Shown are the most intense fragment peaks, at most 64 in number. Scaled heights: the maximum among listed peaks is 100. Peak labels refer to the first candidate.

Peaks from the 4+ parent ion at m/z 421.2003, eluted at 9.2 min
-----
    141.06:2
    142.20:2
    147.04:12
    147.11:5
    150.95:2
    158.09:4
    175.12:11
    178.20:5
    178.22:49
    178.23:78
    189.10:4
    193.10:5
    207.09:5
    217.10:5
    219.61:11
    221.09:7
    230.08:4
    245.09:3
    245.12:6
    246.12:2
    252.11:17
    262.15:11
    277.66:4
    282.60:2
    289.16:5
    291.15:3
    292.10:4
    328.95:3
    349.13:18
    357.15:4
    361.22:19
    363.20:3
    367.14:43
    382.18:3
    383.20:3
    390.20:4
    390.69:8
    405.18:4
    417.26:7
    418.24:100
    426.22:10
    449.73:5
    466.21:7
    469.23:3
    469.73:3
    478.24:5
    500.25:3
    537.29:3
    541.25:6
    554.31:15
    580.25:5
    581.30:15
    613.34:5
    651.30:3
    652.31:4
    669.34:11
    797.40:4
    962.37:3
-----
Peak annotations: 367.14: b3; 349.13: b3-H2O; 252.11: b2; 554.31: y4; 669.34: y5; 390.69: y6-NH3²⁺; 466.21: b4; 417.26: y3; 478.24: y8²⁺; 449.73: y7²⁺; 580.25: b5; 147.11: y1; 652.31: y5-NH3; 390.20: y6-H2O²⁺; 277.66: y4²⁺; 797.40: y6; 469.73: y8-NH3²⁺; 537.29: y4-NH3; 469.23: y8-H2O²⁺
Leading candidate: HNDVNFGTQDHNRK
Match confidence: 0.99
Also possible: -
PTMs: none | Calculated monoisotopic mass: 1680.7717 Da | Explained intensity: 28% | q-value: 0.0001

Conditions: This one is from Arabidopsis thaliana. Sample details: strain: Col-0; method: IP-MS, 140 min gradient, Orbitrap. The protein sample was treated with trypsin for digestion. Fragmentation by HCD.